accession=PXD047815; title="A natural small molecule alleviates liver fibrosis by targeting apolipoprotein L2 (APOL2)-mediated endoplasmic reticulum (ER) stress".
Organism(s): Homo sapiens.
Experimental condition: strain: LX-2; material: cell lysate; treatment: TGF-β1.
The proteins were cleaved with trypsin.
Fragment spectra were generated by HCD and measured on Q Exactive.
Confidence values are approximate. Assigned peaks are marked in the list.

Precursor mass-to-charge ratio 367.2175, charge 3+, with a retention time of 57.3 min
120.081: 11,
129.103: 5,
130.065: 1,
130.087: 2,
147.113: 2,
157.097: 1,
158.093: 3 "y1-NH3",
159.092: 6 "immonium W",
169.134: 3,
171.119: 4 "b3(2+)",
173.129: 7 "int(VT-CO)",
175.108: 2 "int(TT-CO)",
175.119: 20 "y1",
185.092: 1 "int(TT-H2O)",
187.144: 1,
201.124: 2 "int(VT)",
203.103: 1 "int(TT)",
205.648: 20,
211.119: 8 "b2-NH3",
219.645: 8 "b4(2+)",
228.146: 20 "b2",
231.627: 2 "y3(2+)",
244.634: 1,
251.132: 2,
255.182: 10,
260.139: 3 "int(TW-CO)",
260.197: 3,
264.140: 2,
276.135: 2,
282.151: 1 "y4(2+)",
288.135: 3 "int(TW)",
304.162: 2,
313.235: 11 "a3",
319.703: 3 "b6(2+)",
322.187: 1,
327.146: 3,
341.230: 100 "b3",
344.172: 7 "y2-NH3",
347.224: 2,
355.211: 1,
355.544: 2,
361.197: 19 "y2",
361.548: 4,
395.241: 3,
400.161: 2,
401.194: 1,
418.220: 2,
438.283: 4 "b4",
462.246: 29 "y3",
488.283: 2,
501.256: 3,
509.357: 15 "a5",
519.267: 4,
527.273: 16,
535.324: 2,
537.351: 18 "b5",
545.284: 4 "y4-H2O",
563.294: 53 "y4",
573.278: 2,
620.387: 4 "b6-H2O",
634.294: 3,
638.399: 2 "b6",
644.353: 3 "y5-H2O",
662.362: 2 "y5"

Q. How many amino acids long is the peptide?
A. Length: 9 residues.

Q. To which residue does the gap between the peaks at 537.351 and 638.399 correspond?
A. They sit 101.048 apart, and that matches threonine (T) (residue mass 101.048).

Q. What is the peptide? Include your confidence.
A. ARLPVTTWR
Estimated confidence: 0.99

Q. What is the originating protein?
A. Apolipoprotein L3 (APOL3, O95236), residues 305 to 313.